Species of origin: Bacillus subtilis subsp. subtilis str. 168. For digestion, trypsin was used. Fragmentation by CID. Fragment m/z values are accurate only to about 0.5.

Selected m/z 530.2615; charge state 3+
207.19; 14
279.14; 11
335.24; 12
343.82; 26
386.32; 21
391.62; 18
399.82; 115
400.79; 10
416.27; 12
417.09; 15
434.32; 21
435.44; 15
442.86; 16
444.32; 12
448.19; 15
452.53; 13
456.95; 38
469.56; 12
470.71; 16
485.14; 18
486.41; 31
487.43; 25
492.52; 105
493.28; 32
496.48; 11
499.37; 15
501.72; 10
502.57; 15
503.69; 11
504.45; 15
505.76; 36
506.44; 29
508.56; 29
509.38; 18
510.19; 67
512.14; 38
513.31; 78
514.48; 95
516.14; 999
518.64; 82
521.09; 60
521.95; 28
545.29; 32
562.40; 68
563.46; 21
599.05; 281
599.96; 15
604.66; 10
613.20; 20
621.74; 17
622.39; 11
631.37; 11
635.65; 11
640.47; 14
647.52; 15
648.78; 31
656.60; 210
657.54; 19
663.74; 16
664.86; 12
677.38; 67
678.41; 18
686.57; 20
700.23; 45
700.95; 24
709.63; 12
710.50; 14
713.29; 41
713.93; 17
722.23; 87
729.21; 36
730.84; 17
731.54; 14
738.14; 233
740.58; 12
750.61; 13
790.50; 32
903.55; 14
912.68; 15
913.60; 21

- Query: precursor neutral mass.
  1587.763 Da, found by subtracting 1.00728 from the m/z and multiplying the difference by 3.

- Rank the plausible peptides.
  [Carbamyl]-AYDHRILDQSAEK, strong, 85%

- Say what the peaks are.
  343.82  b5(2+)
399.82  y10(3+)
434.32  y4
456.95  b7(2+)
492.52  y12(3+)
514.48  b8(2+)
545.29  y5-NH3
562.40  y5
563.46  y5 13C
599.05  y10(2+)
656.60  y11(2+)
677.38  y6
678.41  y6 13C
722.23  b12(2+)
738.14  y12(2+)
790.50  y7

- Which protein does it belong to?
  Small ribosomal subunit protein uS10 (rpsJ, P21471), residues 12 to 24.

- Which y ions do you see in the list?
  y4, y5, y6, y7, y10, y11 and y12.

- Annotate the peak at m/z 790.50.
  What appears at m/z 790.50 is y7, namely the last 7 residues (LDQSAEK), charge 1+.

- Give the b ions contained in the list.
  b5, b7, b8 and b12.